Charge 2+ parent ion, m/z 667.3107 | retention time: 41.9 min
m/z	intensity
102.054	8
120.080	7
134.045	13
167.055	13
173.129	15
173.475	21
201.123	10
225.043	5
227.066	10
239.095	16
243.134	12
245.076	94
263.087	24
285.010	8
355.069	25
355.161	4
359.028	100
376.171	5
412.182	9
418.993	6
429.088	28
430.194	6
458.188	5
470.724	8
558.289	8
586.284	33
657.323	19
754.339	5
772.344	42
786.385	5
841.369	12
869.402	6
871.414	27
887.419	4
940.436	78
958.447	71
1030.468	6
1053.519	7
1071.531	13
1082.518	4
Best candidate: ADKDGVADVSIED
Confidence: firm, 99%
Not ruled out: none
Elemental formula: C54H88N14O25; Theoretical neutral mass: 1332.6045 Da; Precursor error: +1.8 ppm; Matched intensity: 64%; Protein's organism: Homo sapiens; Observed mass: 1332.607 Da
Assigned peaks: y2-H2O = 245.076; b10-H2O = 940.436; b10 = 958.447; b8 = 772.344; b6 = 586.284; b9 = 871.414; y2 = 263.087; b7 = 657.323; int SI-CO = 173.129; b11 = 1071.531; y1 = 134.045; int IE = 243.134; int SI = 201.123; b4-H2O = 412.182; imm(E) = 102.054; b10-H2O++ = 470.724; a6 = 558.289; b11-H2O = 1053.519; b4 = 430.194; b8-H2O = 754.339; y3 = 376.171

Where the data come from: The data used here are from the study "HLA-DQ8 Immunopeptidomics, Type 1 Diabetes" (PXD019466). The sample comes from Homo sapiens. Experimental condition: material: B lymphoblastoid cells (EBV-transformed), HLA-DQ8 immunopurified peptides; extract: anti-HLA-DQ immunoaffinity, acid elution. Sample preparation did not include digestion with a protease. MS/MS acquired on Orbitrap Fusion.